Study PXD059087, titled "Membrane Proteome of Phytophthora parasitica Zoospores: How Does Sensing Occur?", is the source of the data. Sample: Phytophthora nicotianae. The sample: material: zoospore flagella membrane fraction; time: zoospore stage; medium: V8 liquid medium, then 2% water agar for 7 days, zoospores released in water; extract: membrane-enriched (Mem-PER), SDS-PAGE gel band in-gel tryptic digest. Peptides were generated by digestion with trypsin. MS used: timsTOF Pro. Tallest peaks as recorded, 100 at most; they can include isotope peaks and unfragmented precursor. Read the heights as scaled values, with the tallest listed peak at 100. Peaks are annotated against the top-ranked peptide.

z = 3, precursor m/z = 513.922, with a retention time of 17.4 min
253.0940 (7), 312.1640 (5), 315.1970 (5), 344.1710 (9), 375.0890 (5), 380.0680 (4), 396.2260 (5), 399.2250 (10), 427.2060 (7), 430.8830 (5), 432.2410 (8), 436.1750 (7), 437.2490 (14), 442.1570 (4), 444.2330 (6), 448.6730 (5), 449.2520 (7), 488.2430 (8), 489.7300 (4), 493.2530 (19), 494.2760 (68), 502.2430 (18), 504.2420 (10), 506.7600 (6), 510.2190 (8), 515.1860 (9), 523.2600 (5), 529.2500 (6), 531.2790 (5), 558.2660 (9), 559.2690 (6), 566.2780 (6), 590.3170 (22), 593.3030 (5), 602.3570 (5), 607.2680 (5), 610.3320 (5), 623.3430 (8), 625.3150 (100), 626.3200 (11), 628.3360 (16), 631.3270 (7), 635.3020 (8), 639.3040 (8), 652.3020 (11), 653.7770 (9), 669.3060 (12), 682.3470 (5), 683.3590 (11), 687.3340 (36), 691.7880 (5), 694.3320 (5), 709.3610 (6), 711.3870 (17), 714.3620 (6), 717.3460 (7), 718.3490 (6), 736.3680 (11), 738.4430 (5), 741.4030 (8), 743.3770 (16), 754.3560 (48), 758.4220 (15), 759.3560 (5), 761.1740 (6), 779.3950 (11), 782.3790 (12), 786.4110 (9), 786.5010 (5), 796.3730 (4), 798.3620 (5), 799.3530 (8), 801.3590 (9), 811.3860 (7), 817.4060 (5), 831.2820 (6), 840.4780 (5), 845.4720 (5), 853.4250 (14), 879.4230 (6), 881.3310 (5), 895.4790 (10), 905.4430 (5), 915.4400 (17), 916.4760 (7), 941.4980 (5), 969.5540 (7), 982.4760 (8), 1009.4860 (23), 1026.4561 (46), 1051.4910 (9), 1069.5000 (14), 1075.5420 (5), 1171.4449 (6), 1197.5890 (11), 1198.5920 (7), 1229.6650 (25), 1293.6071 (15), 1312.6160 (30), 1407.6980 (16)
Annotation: 344.1710 [b6++], 437.2490 [y3], 494.2760 [y4], 625.3150 [y5], 626.3200 [y5 iso1], 687.3340 [b6], 754.3560 [y6], 786.4110 [b7], 853.4250 [y7], 915.4400 [b8], 982.4760 [y8], 1051.4910 [y9-H2O], 1069.5000 [y9], 1197.5890 [y10], 1198.5920 [y10 iso1], 1312.6160 [y11], 1407.6980 [y12-H2O]
Interpretation: NLDKSEVEMGYVR (0.99)
Modifications: none; Molecular formula: C65H106N18O23S; Theoretical neutral mass: 1538.7399 Da; Measured neutral mass: 1538.744 Da